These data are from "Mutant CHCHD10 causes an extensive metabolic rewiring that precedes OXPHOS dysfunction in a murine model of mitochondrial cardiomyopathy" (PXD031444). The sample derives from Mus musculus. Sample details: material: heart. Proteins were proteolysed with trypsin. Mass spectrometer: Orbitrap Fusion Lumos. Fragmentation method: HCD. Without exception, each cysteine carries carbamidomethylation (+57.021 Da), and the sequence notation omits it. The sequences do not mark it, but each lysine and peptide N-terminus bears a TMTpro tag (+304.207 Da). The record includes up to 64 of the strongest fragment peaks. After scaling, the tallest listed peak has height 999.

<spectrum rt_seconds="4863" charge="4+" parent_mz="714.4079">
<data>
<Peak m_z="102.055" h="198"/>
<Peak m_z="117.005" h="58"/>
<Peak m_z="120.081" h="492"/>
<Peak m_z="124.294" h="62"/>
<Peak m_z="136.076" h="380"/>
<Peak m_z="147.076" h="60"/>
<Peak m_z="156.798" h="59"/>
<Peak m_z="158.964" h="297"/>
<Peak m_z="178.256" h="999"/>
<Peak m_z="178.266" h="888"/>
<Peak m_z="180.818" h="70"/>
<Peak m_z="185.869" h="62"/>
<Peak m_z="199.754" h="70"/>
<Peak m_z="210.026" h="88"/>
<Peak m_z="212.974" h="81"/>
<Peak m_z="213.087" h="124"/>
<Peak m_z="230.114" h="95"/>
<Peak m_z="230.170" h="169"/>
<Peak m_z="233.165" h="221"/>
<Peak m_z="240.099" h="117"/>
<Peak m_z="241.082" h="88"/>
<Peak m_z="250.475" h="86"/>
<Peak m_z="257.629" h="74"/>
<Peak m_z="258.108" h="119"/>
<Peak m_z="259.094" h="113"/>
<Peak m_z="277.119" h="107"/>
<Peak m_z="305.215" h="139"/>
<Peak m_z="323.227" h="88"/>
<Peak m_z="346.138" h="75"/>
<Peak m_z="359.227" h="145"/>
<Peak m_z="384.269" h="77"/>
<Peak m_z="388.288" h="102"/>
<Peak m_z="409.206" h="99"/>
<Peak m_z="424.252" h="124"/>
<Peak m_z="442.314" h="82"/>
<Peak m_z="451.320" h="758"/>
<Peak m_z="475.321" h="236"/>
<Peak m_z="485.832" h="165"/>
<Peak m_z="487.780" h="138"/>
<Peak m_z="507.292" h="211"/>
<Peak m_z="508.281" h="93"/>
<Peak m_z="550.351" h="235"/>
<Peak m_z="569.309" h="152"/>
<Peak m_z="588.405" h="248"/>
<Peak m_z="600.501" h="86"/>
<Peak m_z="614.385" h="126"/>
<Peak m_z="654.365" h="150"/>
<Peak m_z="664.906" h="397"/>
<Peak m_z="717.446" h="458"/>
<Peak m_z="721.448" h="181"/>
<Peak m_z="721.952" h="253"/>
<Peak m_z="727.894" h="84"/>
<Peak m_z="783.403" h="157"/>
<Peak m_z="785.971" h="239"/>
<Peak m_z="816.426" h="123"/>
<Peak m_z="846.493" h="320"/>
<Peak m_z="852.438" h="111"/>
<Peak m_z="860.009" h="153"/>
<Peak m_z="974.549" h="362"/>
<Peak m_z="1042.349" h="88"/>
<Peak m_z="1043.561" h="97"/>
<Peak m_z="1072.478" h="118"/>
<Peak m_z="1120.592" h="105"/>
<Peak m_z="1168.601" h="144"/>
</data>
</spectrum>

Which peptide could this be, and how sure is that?
GILEEQYFELTQESKK (prob. 0.99)

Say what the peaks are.
451.320 [y1]; 120.081 [immonium F]; 717.446 [b4]; 664.906 [y6 2+]; 136.076 [immonium Y]; 974.549 [b6]; 846.493 [b5]; 721.952 [y7 2+ 13C]; 588.405 [b3]; 785.971 [y8 2+]; 475.321 [b2]; 550.351 [y4 2+]; 102.055 [immonium E]; 721.448 [y7 2+]; 485.832 [y3 2+]; 305.215 [whole tag]; 614.385 [y5 2+]; 1120.592 [b7-NH3]; 442.314 [y2 2+]

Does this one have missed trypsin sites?
missed=1; after K15.

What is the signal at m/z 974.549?
You are looking at b6 at m/z 974.549, which corresponds to the first 6 residues (GILEEQ), charge 1+.

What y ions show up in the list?
y1, y2, y3, y4, y5, y6, y7 and y8.